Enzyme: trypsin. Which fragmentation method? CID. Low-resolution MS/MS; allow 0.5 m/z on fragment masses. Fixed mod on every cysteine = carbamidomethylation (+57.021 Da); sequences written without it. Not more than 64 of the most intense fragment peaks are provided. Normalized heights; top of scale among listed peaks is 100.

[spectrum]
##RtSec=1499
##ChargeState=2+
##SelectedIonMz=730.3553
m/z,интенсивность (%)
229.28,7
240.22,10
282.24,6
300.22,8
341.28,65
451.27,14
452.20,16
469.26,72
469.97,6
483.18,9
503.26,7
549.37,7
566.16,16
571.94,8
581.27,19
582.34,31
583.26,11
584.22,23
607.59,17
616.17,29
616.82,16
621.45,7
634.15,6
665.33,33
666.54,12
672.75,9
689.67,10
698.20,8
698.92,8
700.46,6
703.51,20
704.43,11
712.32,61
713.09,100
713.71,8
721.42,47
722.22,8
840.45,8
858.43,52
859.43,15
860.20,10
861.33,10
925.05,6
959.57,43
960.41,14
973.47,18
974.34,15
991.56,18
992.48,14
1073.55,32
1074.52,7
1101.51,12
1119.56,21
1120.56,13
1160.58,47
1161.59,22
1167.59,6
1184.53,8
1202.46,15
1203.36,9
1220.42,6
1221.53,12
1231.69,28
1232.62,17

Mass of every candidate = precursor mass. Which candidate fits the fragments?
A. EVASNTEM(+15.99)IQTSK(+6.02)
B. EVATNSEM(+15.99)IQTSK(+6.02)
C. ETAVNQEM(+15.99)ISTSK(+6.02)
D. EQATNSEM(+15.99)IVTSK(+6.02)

A, sequence EVASNTEM(+15.99)IQTSK(+6.02).

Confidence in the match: confident
Explained peaks:
229.28,b(2)
240.22,y(2)
282.24,b(3)-H2O
300.22,b(3)
341.28,y(3)
451.27,y(4)-H2O
452.20,y(4)-NH3
469.26,y(4)
483.18,b(5)-H2O
582.34,y(5)
583.26,y(5) isotope
584.22,b(6)-H2O
721.42,precursor-H2O++
840.45,y(7)-H2O
858.43,y(7)
859.43,y(7) isotope
861.33,b(8)-NH3
959.57,y(8)
960.41,y(8) isotope
973.47,b(9)-H2O
991.56,b(9)
992.48,b(9) isotope
1073.55,y(9)
1074.52,y(9) isotope
1101.51,b(10)-H2O
1119.56,b(10)
1120.56,b(10) isotope
1160.58,y(10)
1161.59,y(10) isotope
1231.69,y(11)
1232.62,y(11) isotope